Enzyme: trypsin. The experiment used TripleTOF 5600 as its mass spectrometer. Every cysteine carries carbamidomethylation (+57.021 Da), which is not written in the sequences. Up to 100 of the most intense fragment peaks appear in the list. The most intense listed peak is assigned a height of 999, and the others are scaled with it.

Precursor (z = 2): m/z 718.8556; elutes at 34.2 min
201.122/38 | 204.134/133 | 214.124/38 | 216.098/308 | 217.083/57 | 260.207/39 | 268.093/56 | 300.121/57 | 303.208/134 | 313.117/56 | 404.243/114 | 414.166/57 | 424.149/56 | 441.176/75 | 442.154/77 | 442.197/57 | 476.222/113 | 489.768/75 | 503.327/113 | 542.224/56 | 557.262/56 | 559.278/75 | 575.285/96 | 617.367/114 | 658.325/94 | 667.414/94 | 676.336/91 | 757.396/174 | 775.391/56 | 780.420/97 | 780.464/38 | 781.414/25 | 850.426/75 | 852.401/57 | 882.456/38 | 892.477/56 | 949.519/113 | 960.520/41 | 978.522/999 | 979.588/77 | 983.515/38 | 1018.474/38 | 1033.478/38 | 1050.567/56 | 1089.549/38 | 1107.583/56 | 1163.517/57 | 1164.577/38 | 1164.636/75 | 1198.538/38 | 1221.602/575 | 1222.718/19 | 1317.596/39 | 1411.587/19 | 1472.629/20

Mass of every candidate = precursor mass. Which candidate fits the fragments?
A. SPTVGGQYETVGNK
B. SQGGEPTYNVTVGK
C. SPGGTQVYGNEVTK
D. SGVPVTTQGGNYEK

B fits best.

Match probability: 85%
Next best: SQGGEPTYNVSIGK (prob. 10%)
Fragment assignments under the best match:
internal VT: 201.122
y2: 204.134
b2: 216.098
y3: 303.208
b4-NH3: 313.117
y4: 404.243
b5-H2O: 441.176
b5-NH3: 442.154
y9++: 489.768
y5: 503.327
internal PTYNV: 575.285
y6: 617.367
internal PTYNVT: 676.336
y7: 780.420
y9-H2O: 960.520
y9: 978.522
b10: 1033.478
y10-H2O: 1089.549
y10: 1107.583
y11: 1164.577
y12: 1221.602